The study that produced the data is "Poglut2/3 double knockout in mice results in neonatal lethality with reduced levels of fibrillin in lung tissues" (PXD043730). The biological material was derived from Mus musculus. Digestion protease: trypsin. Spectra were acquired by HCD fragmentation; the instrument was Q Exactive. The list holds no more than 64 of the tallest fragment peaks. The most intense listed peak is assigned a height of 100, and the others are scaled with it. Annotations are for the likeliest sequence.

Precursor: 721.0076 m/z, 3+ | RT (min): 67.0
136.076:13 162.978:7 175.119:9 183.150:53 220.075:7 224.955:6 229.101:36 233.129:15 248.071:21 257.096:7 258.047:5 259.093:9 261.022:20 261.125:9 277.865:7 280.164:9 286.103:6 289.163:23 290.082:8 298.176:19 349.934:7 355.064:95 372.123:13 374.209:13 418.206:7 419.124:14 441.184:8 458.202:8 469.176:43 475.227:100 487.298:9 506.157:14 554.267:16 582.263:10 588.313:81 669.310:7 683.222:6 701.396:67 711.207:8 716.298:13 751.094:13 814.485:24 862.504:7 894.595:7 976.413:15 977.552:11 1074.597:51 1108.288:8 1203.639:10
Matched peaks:
imm Y	136.076
y1	175.119
int(SC(+57.02)-CO)	220.075
a2	229.101
int(PY-CO)	233.129
int(SC(+57.02))	248.071
b2	257.096
int(EE)	259.093
int(PY)	261.125
int(PIS-H2O)	280.164
y2	289.163
int(C(+57.02)E)	290.082
int(PIS)	298.176
b3	372.123
int(PYL)	374.209
y3	418.206
int(C(+57.02)EE)	419.124
a4	441.184
y4-NH3	458.202
b4	469.176
y4	475.227
int(SC(+57.02)EE)	506.157
a5	554.267
b5	582.263
y5	588.313
y6	701.396
int(PISC(+57.02)EE)	716.298
y7	814.485
y8	977.552
y9	1074.597
y10	1203.639
Top hit: C(+39.99)IDPISC(+57.02)EEPYLLIGENR 75%
Measured neutral mass: 2160.001 Da